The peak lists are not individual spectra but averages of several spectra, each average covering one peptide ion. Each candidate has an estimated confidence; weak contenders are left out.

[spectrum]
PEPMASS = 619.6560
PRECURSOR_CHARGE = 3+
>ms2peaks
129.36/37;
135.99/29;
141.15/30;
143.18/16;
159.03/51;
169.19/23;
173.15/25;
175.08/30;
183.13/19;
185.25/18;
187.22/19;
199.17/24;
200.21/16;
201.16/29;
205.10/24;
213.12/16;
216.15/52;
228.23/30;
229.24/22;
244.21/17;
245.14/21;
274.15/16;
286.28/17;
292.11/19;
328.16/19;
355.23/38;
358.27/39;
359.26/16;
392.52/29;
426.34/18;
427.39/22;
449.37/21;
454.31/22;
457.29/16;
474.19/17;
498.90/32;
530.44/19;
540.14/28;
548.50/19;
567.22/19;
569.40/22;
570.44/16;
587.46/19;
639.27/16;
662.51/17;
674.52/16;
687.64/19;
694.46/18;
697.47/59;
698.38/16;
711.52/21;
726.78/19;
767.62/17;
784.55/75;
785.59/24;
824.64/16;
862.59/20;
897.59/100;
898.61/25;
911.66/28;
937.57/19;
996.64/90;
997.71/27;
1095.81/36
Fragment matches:
mz,ion
175.08,y1 +R
569.40,y5
697.47,y7 +GA
784.55,y8 +S
897.59,y9 +L
449.37,y9 2+
996.64,y10 +V
498.90,y10 2+
1095.81,y11 +V
548.50,y11 2+
662.51,y13 2+ +DL
205.10,b2 +GM(+15.99)
292.11,b3 +S
187.22,b2-H2O
274.15,b3-H2O
698.38,y7 isotope
785.59,y8 isotope
898.61,y9 isotope
997.71,y10 isotope
Sequence: GM(+15.99)SLEDLVVLSGAHTVGR, probability 99%
Mods: oxidation on M2 | Elemental formula: C78H133N23O27S | Calculated mass: 1855.9462 Da | Explained intensity: 39% | From protein: Peroxidase 2 (PER2, Q9FEQ8) | Protein positions: 192-209 | Organism: Zea mays | Order taken from the database: G1-M2, L4-E5, D6-L7, G12-A13, H14-G17

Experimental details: Sample from Zea mays. Fragment ions were generated by HCD. The fragment scans are low resolution (about ±0.5 m/z).